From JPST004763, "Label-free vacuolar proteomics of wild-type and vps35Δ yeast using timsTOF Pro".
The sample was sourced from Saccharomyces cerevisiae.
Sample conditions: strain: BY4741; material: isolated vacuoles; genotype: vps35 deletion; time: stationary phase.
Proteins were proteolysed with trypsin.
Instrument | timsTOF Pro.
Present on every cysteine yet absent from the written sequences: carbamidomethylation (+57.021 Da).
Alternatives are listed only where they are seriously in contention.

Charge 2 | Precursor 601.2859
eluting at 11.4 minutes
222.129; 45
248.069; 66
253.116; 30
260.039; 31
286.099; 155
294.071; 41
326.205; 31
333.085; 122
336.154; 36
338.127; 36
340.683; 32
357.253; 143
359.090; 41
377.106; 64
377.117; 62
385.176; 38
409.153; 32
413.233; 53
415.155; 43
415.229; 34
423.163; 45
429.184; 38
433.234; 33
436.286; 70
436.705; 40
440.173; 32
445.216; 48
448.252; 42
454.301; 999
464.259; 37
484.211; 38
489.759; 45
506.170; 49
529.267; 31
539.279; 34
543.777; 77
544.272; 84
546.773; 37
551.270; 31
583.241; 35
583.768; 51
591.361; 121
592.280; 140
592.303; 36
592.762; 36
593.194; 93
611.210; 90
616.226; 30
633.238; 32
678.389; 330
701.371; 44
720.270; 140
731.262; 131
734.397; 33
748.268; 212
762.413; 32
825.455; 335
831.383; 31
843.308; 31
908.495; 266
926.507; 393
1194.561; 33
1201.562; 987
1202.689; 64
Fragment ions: a2 248.069 | internal TFS 336.154 | y3 357.253 | b3 377.117 | internal CTF 409.153 | y7++ 413.233 | b7++ 423.163 | y4 454.301 | b4-H2O 506.170 | y9++ 543.777 | y5 591.361 | precursor-H2O++ 592.280 | b5-H2O 593.194 | b5 611.210 | y6 678.389 | a6 720.270 | b6 748.268 | y7 825.455 | y8-H2O 908.495 | y8 926.507 | precursor 1201.562
Top candidate: DCTFSHPPLK, probability 99%
Modified residues: only the fixed ones
Molecular formula: C53H80N14O16S
Calculated mass: 1200.5597 Da
Precursor mass error: -2.1 ppm
Bonds covered: 7 of 9
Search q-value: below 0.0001
Protein match: Low affinity vacuolar monovalent cation/H(+) antiporter (VNX1, P42839)
Observed mass: 1200.557 Da